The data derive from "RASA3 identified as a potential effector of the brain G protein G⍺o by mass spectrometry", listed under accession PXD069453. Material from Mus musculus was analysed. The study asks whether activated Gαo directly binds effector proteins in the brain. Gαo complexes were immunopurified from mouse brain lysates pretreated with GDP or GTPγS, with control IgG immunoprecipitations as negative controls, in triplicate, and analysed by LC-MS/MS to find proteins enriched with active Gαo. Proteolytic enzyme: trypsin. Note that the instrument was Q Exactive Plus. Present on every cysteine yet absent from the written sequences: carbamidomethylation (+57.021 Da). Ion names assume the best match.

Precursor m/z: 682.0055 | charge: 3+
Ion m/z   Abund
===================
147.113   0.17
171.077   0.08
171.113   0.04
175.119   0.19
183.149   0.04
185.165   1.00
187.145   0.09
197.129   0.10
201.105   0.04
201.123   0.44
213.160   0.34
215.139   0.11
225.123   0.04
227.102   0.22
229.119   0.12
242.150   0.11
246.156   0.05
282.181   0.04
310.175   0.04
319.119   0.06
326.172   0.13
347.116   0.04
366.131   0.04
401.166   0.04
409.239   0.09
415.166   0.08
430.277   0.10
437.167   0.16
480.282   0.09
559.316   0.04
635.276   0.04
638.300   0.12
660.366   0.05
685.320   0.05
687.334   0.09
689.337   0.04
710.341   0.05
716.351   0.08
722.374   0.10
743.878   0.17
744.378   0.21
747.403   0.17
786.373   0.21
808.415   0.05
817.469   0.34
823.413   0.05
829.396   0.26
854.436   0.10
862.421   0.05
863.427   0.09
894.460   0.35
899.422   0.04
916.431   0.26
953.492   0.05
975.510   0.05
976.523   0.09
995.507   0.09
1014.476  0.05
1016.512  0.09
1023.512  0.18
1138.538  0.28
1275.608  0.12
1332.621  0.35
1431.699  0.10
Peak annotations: 175.12 y1 +R, 246.16 y2 +A, 430.28 y4 +AL, 559.32 y5 +Q(deam), 660.37 y6 +T, 747.40 y7 +S, 894.46 y8 +F, 1023.51 y9 +E, 1138.54 y10 +D, 1275.61 y11 +H, 638.30 y11^2, 1332.62 y12 +G, 1431.70 y13 +V, 716.35 y13^2, 829.40 y15^2 +PE, 916.43 y17^2 +SS, 213.16 b2 +LV, 282.18 b3-18, 185.17 a2, 201.12 int(EV-28), 227.10 int(PE), 229.12 int(EV), 326.17 int(PEV), 401.17 int(SSPE), 635.28 int(PEVGHD)
Match: LVSSPEVGHDEFSTQ(deam)ALAR
Probability correct: 0.99
Close rivals: none
PTMs: deamidation on Q15; Elemental formula: C88H138N24O32; Intensity explained: 59%; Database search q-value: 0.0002; From protein: Spectrin beta chain (Sptbn2, Q68FG2); Protein positions: 769-787; Protein's organism: Mus musculus; Observed mass: 2042.995 Da